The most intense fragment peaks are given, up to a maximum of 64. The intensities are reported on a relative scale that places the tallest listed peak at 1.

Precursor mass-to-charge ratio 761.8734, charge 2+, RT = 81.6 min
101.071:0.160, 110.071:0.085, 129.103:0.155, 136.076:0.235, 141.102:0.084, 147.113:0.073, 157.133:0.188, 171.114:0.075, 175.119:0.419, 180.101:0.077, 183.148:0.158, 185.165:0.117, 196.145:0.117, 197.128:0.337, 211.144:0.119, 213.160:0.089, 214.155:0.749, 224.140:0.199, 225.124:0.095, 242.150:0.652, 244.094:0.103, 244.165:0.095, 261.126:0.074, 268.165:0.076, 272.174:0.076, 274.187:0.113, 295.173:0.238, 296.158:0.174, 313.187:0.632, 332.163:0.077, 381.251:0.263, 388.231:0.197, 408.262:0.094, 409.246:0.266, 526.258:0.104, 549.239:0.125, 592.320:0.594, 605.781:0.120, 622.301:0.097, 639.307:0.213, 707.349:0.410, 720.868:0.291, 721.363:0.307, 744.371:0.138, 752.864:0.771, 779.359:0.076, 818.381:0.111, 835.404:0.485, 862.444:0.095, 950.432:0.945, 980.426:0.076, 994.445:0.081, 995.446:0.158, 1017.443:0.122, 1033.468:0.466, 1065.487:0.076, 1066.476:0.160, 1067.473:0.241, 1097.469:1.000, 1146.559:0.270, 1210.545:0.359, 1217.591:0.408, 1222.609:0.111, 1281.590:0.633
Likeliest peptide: QLAIM(+15.99)DQDGFNVR
Match confidence: firm
Formula: C64H103N19O22S | Calculated monoisotopic mass: 1521.7246 Da | Precursor mass error: +5.0 ppm | Backbone bonds with an ion: 10 of 12 | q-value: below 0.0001 | Order taken from the database: Q1-L2, G9-F10
Peak annotations: {"a1": 101.071, "y1": 175.119, "a2": 214.155, "b2-18": 224.140, "b2-17": 225.124, "b2": 242.150, "int DQ": 244.094, "int IM(+15.99)": 261.126, "y2": 274.187, "b3-17": 296.158, "b3": 313.187, "int AIM(+15.99)": 332.163, "y3": 388.231, "b4-18": 408.262, "b4-17": 409.246, "y9^2+": 549.239, "y5": 592.320, "y10^2+": 605.781, "y6": 707.349, "parent-18^2+": 752.864, "y7-17": 818.381, "y7": 835.404, "y8": 950.432, "y9-64": 1033.468, "y9": 1097.469, "y10-64": 1146.559, "y10": 1210.545, "y11-64": 1217.591, "y11": 1281.590}

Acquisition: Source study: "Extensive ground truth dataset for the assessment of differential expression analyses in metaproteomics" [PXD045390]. Digestion: trypsin. MS/MS on Orbitrap Exploris 480, fragmentation by HCD.